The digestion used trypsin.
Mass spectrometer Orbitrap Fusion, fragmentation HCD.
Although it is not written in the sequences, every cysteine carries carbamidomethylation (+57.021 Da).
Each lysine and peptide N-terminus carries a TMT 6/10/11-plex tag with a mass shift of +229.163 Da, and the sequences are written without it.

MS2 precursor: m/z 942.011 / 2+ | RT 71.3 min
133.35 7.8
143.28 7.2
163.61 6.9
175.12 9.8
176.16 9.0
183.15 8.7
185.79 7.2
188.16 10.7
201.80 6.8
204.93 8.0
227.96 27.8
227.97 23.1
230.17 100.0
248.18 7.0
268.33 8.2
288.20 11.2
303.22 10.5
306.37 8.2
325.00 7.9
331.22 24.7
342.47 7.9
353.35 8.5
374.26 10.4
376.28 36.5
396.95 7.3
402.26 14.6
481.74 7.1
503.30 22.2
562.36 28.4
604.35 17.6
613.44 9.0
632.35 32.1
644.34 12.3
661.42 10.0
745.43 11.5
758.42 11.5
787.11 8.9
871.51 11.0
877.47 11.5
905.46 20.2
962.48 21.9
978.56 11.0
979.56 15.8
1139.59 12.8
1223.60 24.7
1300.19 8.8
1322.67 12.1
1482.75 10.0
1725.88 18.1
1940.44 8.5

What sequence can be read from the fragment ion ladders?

Precursor record: m/z 942.011 | charge 2+ | neutral mass 1882.007 Da.

y series, C-terminal end first, starting from the mass of water plus a proton (19.018):
y1 376.28: +357.26 = K(+229.16)
y2 562.36: +186.08 = W
y3 661.42: +99.06 = V
y ion 978.56: +317.14 = a gap (residues unknown)
From the end of the y ladder to the whole peptide (MH+): 904.45 = a gap (residues unknown)

The b-ion series, read from the N-terminus, with a start of 1.007 (one proton):
b1 331.22: +330.21 = T with the terminal +229.16
b2 402.26: +71.04 = A
b3 503.30: +101.04 = T
b4 632.35: +129.05 = E
b5 745.43: +113.08 = L/I
b6 905.46: +160.03 = C(+57.02)
b7 962.48: +57.02 = G

Joining the ladders at b 962.48 and y 661.42: 260.12 = a gap that could be L/I + M(+15.99), or P + Y

So far the sequence reads TATELCG{260.12}VWK, with masses in place of the unread parts. I and L are not distinguished.

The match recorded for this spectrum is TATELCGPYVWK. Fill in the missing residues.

The gap of 260.12 is PY, calculated 260.116.
Whole peptide: calculated 1882.006 Da, measured 1882.007.

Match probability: 99%
Annotated peaks: 230.17 = tag ion; 376.28 = y1; 632.35 = b4; 562.36 = y2; 331.22 = b1; 503.30 = b3; 962.48 = b7; 905.46 = b6; 604.35 = a4; 402.26 = b2; 877.47 = a6; 745.43 = b5; 978.56 = y6; 303.22 = a1; 374.26 = a2; 661.42 = y3